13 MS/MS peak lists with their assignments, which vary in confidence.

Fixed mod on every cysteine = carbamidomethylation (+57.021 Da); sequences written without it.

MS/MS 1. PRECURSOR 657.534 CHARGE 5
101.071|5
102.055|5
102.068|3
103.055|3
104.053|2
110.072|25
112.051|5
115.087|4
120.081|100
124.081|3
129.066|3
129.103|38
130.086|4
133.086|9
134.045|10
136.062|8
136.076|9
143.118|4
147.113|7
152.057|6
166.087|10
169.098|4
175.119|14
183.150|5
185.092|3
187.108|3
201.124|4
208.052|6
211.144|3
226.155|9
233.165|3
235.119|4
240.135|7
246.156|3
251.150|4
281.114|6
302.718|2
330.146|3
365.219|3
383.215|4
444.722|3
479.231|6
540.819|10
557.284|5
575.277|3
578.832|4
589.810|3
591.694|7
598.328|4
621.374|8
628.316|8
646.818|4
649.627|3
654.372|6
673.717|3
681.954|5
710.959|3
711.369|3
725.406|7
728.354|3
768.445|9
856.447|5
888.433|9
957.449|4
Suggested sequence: none found
Neutral mass: 3282.634 Da

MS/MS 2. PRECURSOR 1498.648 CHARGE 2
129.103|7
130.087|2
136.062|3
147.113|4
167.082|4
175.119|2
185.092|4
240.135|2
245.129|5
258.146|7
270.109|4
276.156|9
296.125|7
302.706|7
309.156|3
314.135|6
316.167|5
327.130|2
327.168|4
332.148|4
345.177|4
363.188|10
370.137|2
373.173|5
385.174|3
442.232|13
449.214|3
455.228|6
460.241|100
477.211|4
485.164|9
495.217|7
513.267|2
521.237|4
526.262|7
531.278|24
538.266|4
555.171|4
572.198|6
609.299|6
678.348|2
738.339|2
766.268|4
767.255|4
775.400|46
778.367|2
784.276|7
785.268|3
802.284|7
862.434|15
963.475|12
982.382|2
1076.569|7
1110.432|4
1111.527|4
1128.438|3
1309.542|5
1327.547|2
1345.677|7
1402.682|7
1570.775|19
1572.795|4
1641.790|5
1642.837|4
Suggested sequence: none found
Neutral mass: 2995.281 Da

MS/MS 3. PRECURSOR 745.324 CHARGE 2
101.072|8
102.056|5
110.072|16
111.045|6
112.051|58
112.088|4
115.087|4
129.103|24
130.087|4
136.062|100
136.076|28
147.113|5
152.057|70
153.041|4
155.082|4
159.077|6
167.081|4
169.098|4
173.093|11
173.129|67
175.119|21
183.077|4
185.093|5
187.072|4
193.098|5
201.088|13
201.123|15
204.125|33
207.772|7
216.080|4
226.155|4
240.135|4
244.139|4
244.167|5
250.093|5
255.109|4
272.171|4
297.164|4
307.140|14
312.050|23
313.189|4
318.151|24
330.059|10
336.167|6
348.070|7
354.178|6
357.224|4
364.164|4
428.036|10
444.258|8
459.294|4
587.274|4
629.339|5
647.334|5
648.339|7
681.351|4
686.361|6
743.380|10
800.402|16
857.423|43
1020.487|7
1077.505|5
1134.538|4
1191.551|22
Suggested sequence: TVGGGYGGGGGQSIS(ph)R 90%; TVGGGYGGGGGQS(ph)ISR 5%
Intensity explained: 35%; Neutral mass: 1488.633 Da
Peak assignments (top candidate):
m/z 101.07: immonium Q
m/z 112.09: immonium R-NH3
m/z 136.08: immonium Y
m/z 173.13: a2
m/z 175.12: y1
m/z 201.12: b2
m/z 240.14: b3-H2O
m/z 244.14: y2-H3PO4
m/z 297.16: b4-H2O
m/z 354.18: b5-H2O
m/z 357.22: y3-H3PO4
m/z 444.26: y4-H3PO4
m/z 629.34: y6-H3PO4
m/z 686.36: y7-H3PO4
m/z 743.38: y8-H3PO4
m/z 800.40: y9-H3PO4
m/z 857.42: y10-H3PO4
m/z 1020.49: y11-H3PO4
m/z 1077.51: y12-H3PO4
m/z 1134.54: y13-H3PO4
m/z 1191.55: y14-H3PO4

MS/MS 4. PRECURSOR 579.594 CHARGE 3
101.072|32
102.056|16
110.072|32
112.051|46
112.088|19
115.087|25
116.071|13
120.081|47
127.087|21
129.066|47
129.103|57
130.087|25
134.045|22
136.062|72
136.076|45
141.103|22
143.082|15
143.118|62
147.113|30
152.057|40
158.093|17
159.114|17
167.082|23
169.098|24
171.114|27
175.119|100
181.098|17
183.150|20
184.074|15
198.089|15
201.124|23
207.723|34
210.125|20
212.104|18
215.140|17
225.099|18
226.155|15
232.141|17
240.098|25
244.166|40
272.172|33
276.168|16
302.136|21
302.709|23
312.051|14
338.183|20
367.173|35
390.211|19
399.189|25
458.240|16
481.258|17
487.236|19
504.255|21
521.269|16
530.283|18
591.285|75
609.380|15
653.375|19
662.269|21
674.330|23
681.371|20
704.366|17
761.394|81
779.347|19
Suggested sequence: none found
Neutral mass: 1735.760 Da

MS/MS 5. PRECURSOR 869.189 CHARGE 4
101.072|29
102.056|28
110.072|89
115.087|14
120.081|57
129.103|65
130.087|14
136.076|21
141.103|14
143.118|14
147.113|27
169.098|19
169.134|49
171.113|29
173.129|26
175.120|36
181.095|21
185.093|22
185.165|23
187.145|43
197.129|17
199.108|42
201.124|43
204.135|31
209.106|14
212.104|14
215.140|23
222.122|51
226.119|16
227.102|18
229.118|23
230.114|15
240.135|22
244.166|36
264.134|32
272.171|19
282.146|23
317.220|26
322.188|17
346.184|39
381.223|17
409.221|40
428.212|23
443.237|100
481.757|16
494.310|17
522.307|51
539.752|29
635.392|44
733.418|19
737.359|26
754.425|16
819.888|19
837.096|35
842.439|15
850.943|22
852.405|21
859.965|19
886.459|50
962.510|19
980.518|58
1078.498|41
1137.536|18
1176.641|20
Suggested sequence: no confident match
Neutral mass: 3472.727 Da

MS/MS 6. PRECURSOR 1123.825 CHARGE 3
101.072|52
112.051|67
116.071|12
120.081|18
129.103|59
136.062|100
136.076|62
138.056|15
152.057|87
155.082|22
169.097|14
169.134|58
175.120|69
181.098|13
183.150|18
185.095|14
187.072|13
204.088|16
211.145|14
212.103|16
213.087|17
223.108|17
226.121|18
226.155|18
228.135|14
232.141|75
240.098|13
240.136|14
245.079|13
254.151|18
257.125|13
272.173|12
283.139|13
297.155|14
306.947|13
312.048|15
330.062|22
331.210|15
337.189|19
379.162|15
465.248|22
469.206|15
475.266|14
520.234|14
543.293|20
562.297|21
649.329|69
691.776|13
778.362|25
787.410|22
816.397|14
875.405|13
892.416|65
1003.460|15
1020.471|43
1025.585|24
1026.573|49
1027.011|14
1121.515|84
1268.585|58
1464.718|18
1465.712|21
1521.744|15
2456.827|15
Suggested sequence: not identified
Neutral mass: 3368.453 Da

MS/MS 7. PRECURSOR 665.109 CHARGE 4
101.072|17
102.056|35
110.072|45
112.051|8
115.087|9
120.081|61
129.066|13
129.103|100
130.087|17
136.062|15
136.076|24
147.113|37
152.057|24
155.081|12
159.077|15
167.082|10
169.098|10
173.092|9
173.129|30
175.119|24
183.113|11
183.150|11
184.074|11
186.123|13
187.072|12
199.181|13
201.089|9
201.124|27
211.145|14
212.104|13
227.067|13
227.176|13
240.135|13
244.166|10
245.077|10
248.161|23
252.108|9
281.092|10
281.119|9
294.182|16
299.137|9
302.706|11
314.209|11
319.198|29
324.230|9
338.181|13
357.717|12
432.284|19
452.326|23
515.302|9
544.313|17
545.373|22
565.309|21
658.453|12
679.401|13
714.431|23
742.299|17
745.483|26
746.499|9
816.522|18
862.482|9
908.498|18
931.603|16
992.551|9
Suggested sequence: not identified
Neutral mass: 2656.407 Da

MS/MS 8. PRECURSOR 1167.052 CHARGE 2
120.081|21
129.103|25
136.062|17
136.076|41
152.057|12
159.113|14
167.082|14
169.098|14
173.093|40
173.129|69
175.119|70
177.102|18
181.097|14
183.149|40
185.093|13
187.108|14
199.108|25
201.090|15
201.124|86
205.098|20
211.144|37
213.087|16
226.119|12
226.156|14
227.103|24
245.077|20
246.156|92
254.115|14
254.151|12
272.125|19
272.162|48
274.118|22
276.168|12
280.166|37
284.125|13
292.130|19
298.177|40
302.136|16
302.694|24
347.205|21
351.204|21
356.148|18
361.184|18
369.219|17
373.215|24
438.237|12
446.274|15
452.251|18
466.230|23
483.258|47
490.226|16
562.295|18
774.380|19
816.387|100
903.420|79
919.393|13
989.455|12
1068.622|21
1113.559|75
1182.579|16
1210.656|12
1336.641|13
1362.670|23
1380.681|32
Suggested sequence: SIATPLSANPTS(ph)PISPTQEDAR 90%
Intensity explained: 61%; Neutral mass: 2332.089 Da
Peak assignments:
m/z 167.08: internal-SP-H2O
m/z 173.09: internal-AT
m/z 173.13: a2
m/z 175.12: y1
m/z 181.10: internal-TP-H2O
m/z 183.15: internal-PL-CO
m/z 185.09: internal-SP
m/z 199.11: internal-TP
m/z 201.12: b2
m/z 211.14: internal-PL
m/z 245.08: internal-ED
m/z 246.16: y2
m/z 254.15: b3-H2O
m/z 272.16: b3
m/z 280.17: internal-PLS-H2O
m/z 298.18: internal-PLS
m/z 361.18: y3
m/z 369.22: internal-PLSA
m/z 452.25: b5-H2O
m/z 483.26: internal-PLSAN
m/z 490.23: y4
m/z 816.39: y7
m/z 903.42: y8
m/z 1113.56: y10
m/z 1182.58: y11-H3PO4
m/z 1380.68: y13-H3PO4

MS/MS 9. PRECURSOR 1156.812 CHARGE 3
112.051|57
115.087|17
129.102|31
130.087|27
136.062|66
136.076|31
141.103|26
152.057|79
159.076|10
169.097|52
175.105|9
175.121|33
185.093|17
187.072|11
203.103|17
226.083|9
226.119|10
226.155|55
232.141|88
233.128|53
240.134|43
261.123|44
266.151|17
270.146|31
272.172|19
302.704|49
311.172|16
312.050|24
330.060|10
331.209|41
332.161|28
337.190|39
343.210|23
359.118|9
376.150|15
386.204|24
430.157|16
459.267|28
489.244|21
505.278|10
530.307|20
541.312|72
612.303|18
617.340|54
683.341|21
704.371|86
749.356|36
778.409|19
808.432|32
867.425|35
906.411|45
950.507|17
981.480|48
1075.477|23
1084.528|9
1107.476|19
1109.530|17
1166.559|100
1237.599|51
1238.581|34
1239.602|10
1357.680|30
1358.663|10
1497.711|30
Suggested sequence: unknown
Neutral mass: 3467.414 Da

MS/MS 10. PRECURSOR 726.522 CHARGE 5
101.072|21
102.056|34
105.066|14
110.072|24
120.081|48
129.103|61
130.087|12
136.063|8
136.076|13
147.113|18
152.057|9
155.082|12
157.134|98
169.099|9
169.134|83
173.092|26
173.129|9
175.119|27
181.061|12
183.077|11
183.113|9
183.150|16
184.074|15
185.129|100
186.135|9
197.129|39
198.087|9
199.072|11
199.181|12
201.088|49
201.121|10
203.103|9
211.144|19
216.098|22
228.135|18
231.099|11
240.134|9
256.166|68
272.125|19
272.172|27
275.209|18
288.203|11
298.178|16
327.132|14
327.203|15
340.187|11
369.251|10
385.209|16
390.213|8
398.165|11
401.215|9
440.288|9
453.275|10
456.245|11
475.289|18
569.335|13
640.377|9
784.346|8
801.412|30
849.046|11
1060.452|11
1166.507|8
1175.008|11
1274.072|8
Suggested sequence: unidentified
Neutral mass: 3627.574 Da

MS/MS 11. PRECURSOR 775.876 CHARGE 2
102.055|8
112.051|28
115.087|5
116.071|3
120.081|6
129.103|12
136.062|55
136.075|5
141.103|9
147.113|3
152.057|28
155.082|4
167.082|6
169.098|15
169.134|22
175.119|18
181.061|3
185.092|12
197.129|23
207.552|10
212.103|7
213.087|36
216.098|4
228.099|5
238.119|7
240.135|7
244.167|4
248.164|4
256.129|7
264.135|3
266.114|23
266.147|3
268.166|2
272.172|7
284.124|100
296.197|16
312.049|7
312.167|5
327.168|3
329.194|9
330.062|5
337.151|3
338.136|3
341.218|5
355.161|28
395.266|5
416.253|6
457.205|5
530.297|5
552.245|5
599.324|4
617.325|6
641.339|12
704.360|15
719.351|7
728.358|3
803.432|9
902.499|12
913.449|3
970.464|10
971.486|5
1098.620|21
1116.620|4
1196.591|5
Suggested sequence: DPAAPVVVSSNS(ph)VTK 80%; DPAAPVVVSSNSVT(ph)K 10%; DPAAPVVVSS(ph)NSVTK 5%
Neutral mass: 1549.737 Da
Peak assignments (top candidate):
m/z 129.10: y1-H2O
m/z 141.10: internal-PA-CO
m/z 147.11: y1
m/z 169.10: internal-PA
m/z 169.13: internal-PV-CO
m/z 185.09: a2
m/z 197.13: internal-PV
m/z 213.09: b2
m/z 240.14: internal-PAA
m/z 248.16: y2
m/z 256.13: a3
m/z 266.11: b3-H2O
m/z 268.17: internal-APV
m/z 284.12: b3
m/z 296.20: internal-PVV
m/z 327.17: a4
m/z 337.15: b4-H2O
m/z 355.16: b4
m/z 395.27: internal-PVVV
m/z 416.25: y4-H3PO4
m/z 530.30: y5-H3PO4
m/z 617.33: y6-H3PO4
m/z 704.36: y7-H3PO4
m/z 803.43: y8-H3PO4
m/z 902.50: y9-H3PO4
m/z 1098.62: y11-H3PO4
m/z 1196.59: y11

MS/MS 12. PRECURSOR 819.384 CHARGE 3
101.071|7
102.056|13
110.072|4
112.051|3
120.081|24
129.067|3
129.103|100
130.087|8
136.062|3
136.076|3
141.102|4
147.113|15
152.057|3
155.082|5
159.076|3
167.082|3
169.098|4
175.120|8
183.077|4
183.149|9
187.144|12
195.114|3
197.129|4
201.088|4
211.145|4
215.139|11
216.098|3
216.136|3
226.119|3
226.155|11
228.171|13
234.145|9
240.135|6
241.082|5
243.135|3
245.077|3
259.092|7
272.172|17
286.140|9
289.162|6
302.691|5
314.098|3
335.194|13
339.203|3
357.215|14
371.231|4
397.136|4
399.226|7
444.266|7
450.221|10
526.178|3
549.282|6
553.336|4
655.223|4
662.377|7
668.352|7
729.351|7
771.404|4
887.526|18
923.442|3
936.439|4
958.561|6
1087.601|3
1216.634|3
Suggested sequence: VKEIT(ph)SEDEEEEAPKLVDTSK 50%; VKEITS(ph)EDEEEEAPKLVDTSK 45%
Neutral mass: 2455.130 Da
Peak assignments (top candidate):
m/z 102.06: immonium E
m/z 129.10: y1-H2O
m/z 130.09: y1-NH3
m/z 147.11: y1
m/z 211.15: b2-NH3
m/z 216.14: y2-H2O
m/z 228.17: b2
m/z 234.15: y2
m/z 335.19: y3
m/z 339.20: b3-H2O
m/z 357.22: b3
m/z 371.23: internal-KEI
m/z 444.27: y8++
m/z 450.22: y4
m/z 549.28: y5
m/z 553.34: b5-H3PO4
m/z 662.38: y6
m/z 729.35: y13-NH3++
m/z 887.53: y8
m/z 958.56: y9
m/z 1087.60: y10
m/z 1216.63: y11

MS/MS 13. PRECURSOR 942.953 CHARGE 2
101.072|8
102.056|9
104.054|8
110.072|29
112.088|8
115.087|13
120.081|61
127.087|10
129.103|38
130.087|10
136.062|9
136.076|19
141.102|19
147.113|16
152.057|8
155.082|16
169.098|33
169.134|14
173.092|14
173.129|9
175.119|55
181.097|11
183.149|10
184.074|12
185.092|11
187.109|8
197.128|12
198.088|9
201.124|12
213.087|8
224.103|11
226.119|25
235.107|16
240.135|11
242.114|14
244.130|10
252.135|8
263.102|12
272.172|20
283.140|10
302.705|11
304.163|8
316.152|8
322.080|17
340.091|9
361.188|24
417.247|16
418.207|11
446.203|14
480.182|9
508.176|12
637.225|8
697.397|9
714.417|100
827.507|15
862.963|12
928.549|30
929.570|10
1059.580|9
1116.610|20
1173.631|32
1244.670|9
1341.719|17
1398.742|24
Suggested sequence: S(ph)ATFGPAGGMTIPTVLER 85%; SAT(ph)FGPAGGMTIPTVLER 10%
Intensity explained: 58%; Neutral mass: 1883.891 Da
Peak assignments (top candidate):
m/z 102.06: immonium E
m/z 104.05: immonium M
m/z 112.09: immonium R-NH3
m/z 120.08: immonium F
m/z 127.09: internal-GP-CO
m/z 141.10: internal-PA-CO
m/z 155.08: internal-GP
m/z 169.10: internal-PA
m/z 173.09: internal-AT
m/z 173.13: internal-TV-CO
m/z 175.12: y1
m/z 201.12: internal-TV
m/z 226.12: internal-GPA
m/z 242.11: b3-H3PO4
m/z 283.14: internal-GPAG
m/z 304.16: y2
m/z 322.08: b3-H2O
m/z 340.09: b3
m/z 417.25: y3
m/z 446.20: b5-H3PO4
m/z 714.42: y6
m/z 827.51: y7
m/z 928.55: y8
m/z 1059.58: y9
m/z 1116.61: y10
m/z 1173.63: y11
m/z 1244.67: y12
m/z 1341.72: y13
m/z 1398.74: y14

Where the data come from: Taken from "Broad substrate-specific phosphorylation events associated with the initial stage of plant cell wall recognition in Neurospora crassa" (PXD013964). Sampled organism(s): Neurospora crassa. MS used: Q Exactive.